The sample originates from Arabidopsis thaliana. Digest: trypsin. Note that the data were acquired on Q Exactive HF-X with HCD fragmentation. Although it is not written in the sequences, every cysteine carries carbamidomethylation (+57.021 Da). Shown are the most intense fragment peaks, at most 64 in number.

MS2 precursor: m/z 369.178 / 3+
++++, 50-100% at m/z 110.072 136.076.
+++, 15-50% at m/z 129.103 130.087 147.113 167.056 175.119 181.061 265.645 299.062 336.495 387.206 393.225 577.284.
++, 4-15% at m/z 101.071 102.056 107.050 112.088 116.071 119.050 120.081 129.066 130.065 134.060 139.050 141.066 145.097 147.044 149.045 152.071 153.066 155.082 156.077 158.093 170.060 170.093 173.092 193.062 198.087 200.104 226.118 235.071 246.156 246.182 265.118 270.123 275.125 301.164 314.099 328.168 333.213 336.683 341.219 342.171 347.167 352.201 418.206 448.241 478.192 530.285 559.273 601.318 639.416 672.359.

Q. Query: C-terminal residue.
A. Arginine, symbol R.

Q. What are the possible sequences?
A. NM[Oxidation]ATAAHFAR
Confidence in the match: 99%

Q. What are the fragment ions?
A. Imm-H 110.072 | Imm-R-17 112.088 | Imm-F 120.081 | y1-17 158.093 | y1 175.119 | b2-64 198.087 | y2 246.156 | y4^2 265.645 | y5^2 301.164 | y6-17^2 328.168 | y6^2 336.683 | y7^2 387.206 | y3 393.225 | y4 530.285 | y5 601.318 | y6 672.359

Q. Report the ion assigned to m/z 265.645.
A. Identity of m/z 265.645: y4^2 - the last 4 residues (HFAR), charge 2+.